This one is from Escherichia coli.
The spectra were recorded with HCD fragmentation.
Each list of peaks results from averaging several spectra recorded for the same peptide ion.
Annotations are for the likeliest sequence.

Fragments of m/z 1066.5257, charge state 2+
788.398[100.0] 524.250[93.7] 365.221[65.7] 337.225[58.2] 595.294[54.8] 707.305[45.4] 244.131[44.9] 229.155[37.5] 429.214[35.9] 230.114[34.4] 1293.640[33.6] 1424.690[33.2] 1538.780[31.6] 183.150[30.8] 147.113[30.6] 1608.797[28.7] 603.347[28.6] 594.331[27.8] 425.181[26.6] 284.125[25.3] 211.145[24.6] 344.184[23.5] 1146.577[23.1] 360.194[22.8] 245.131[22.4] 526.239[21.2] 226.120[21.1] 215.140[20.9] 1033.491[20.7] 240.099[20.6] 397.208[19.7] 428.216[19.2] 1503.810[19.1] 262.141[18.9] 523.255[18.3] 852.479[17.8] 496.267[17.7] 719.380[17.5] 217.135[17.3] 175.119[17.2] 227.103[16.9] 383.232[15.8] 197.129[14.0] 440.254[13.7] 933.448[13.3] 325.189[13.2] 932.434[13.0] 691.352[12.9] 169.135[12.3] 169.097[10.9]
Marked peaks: 147.113 = y1, 240.099 = b2, 244.131 = y2-H2O, 262.141 = y2, 344.184 = y3-NH3, 425.181 = b4, 524.250 = b5, 595.294 = b6, 691.352 = b7-NH3, 932.434 = y8, 933.448 = y8 M+1, 1033.491 = y9, 1146.577 = y10, 1293.640 = y11, 1424.690 = y12, 1608.797 = y14
Likeliest peptide: E[-18.0106]QANVALMFLTGRDNEVDK (very strong)
Modified residues: cyclisation to pyroglutamate on E1
Monoisotopic mass: 2131.0368 Da
Order not shown by the fragments: E1-Q2, A3-N4, G12-V17